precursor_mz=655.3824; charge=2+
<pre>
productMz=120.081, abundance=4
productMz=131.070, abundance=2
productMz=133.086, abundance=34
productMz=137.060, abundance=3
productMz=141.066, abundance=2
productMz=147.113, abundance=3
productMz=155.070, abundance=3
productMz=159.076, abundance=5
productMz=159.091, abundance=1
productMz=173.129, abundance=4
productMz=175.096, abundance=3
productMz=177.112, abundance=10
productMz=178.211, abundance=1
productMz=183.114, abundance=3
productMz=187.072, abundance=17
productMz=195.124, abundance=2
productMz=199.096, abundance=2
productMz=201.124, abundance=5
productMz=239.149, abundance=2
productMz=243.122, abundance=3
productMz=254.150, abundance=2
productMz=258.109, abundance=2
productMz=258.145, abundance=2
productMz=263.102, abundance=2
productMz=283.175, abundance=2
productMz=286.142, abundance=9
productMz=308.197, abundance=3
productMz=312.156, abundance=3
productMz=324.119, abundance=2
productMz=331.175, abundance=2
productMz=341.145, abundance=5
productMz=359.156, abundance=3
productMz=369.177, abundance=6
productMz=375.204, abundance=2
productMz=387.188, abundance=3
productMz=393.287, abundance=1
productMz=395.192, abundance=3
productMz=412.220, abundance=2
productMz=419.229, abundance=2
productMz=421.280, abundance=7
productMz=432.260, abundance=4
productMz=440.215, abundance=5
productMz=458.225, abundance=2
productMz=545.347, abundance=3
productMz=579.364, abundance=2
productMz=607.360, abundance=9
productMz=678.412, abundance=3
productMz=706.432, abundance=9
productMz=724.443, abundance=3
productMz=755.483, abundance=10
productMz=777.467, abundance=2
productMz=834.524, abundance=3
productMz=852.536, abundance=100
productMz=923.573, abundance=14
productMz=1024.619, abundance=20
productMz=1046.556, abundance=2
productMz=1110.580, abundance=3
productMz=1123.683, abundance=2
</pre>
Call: GEVTAPPLLWVK
Reliability: firm
Runners-up: none
Chemical formula: C63H100N14O16
Calculated mass: 1308.7442 Da
Bond coverage: 8 of 11
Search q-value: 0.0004
Source protein: Xylulose kinase (LOC113493419, A0A7E5VFX5)
Measured neutral mass: 1308.750 Da
Residues whose order the peaks leave open: G1-E2, P7-L8, W10-V11
Peaks accounted for: y(1) (147.11); y(3) (432.26); y(4) (545.35); y(6) (755.48); y(7) (852.54); y(8) (923.57); y(9) (1024.62); y(10) (1123.68); b(2) (187.07); b(3) (286.14); b(4) (387.19); b(5) (458.23); b(4)-H2O (369.18); b(5)-H2O (440.22); a(2) (159.08); a(3) (258.15); internal VT-CO (173.13); internal VT-H2O (183.11); internal VT (201.12); internal PPL (308.20); internal PPLL (421.28); internal PPLLW (607.36); internal PPLLWV (706.43); imm(W) (159.09)

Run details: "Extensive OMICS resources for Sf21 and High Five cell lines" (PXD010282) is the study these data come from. Organisms in this study: Spodoptera frugiperda and Trichoplusia ni. Sample details: strain: High Five; material: cells; extract: tryptic peptides, high pH reversed-phase prefractionated; method: MaxQuant Andromeda peak list, HCD FTMS. The digesting enzyme was trypsin. Processing: isotope clusters collapsed and converted to charge 1; other peaks left as measured.